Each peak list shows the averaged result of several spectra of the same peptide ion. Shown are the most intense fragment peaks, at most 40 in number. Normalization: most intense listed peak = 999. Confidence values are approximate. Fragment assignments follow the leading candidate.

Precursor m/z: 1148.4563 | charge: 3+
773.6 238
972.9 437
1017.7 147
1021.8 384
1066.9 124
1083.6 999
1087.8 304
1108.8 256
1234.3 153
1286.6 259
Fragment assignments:
773.6,y7+
972.9,y17-H3PO4++
1017.7,y9+ or b19-H3PO4++
1021.8,y17++
1066.9,b19++
1286.6,b12+
First choice: NSSNNNNNNTIVDIS[+79.9663]DGDYT[+79.9663]NDEEGTNKPK
Confidence: very low
Not ruled out: NSSNNNNNNTIVDIS[+79.9663]DGDYTNDEEGT[+79.9663]NKPK (very low); NSSNNNNNNTIVDIS[+79.9663]DGDY[+79.9663]TNDEEGTNKPK (very low)
These differ only in where the modification sits.

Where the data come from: Origin (species): Plasmodium falciparum. The technique used to fragment the peptides was CID. MS2 resolution: low (0.5 m/z tolerance).